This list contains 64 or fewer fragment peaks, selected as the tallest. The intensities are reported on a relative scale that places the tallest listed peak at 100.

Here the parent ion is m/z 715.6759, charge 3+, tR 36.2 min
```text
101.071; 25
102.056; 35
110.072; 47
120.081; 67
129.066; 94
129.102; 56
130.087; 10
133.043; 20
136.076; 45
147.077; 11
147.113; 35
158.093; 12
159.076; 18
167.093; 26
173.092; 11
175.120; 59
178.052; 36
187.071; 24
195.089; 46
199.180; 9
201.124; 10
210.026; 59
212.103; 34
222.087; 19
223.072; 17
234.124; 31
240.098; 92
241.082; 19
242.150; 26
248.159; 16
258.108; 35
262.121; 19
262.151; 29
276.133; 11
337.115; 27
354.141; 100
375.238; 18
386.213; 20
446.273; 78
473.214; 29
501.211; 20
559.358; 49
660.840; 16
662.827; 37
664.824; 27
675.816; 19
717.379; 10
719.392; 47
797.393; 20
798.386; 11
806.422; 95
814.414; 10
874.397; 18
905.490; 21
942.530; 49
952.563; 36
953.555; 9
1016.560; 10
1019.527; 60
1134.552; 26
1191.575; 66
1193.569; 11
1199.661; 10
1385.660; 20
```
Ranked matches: {"EQNFLQGHGN(deam)NVSC(cam)LAISR": 0.90, "EQNFLQGHGNN(deam)VSC(cam)LAISR": 0.05}
The peaks do not settle the modification site.
Chemical formula: C89H141N29O31S | Explained intensity: 59% | From protein: Cilia- and flagella-associated protein 52 (CFAP52, Q8N1V2) | Position in protein: 56-74 | Species: Homo sapiens | Residues the ladder does not order: E1-Q2, N3-Q6
Peak identities (first sequence):
```text
101.071; 25 (immonium Q)
102.056; 35 (a1)
110.072; 47 (immonium H)
120.081; 67 (immonium F)
129.066; 94 (n/a)
129.102; 56 (n/a)
130.087; 10 (n/a)
133.043; 20 (immonium C(cam))
136.076; 45 (n/a)
147.077; 11 (n/a)
147.113; 35 (n/a)
158.093; 12 (y1-NH3)
159.076; 18 (n/a)
167.093; 26 (int. GH-CO)
173.092; 11 (n/a)
175.120; 59 (y1)
178.052; 36 (n/a)
187.071; 24 (n/a)
195.089; 46 (int. GH)
199.180; 9 (n/a)
201.124; 10 (int. IS)
210.026; 59 (n/a)
212.103; 34 (n/a)
222.087; 19 (n/a)
223.072; 17 (n/a)
234.124; 31 (int. NF-CO)
240.098; 92 (b2-H2O)
241.082; 19 (b2-NH3)
242.150; 26 (int. LQ)
248.159; 16 (n/a)
258.108; 35 (b2)
262.121; 19 (int. NF)
262.151; 29 (y2)
276.133; 11 (n/a)
337.115; 27 (n/a)
354.141; 100 (b3-H2O)
375.238; 18 (y3)
386.213; 20 (n/a)
446.273; 78 (y4)
473.214; 29 (n/a)
501.211; 20 (b4-H2O)
559.358; 49 (y5)
660.840; 16 (n/a)
662.827; 37 (n/a)
664.824; 27 (y12²⁺)
675.816; 19 (n/a)
717.379; 10 (n/a)
719.392; 47 (y6)
797.393; 20 (n/a)
798.386; 11 (n/a)
806.422; 95 (y7)
814.414; 10 (n/a)
874.397; 18 (n/a)
905.490; 21 (y8)
942.530; 49 (n/a)
952.563; 36 (n/a)
953.555; 9 (n/a)
1016.560; 10 (n/a)
1019.527; 60 (y9)
1134.552; 26 (y10)
1191.575; 66 (y11)
1193.569; 11 (n/a)
1199.661; 10 (n/a)
1385.660; 20 (y13)
```

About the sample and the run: Source species: Homo sapiens. Experimental condition: material: ejaculated spermatozoa. Proteins were proteolysed with trypsin. Ions fragmented via HCD.